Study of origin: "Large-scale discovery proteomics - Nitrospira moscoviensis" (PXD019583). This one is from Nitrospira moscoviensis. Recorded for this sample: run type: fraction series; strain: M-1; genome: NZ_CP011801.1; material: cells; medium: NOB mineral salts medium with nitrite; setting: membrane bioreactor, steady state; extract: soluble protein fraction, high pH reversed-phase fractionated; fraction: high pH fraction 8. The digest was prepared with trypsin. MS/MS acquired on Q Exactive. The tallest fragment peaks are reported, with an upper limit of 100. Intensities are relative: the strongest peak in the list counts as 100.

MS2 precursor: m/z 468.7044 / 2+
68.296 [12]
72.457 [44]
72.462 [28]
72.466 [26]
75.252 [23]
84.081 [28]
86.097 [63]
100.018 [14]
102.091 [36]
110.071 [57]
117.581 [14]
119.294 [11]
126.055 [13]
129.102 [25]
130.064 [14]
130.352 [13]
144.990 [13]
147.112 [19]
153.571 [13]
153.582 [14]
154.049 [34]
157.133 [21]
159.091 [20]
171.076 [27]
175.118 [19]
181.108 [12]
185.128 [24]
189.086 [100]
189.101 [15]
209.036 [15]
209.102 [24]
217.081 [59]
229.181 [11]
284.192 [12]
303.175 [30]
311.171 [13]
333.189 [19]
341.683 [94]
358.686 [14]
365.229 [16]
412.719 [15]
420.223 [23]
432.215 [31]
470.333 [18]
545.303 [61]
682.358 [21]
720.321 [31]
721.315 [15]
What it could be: {"SEDGGASWK": "98%"}
Modified residues: none
Theoretical neutral mass: 935.3985 Da
Bond coverage: 4 of 8
From protein: Sortilin N-terminal domain-containing protein (NITMOv2_0612, A0A0K2G7W5)
Taxon: Nitrospira moscoviensis
Measured neutral mass: 935.394 Da
Residues the ladder does not order: S1-E2, D3-A6
Assigned peaks:
147.11  y1
333.19  y2
420.22  y3
720.32  y7
217.08  b2
129.10  y1-18
189.09  a2
84.08  immonium K-17
159.09  immonium W
Probably mixed in: LAAHLEAGR (2+, m/z 469.26): y1 175.12, b2 185.13, y3 303.18, y4 432.22, y5 545.30, y6 682.36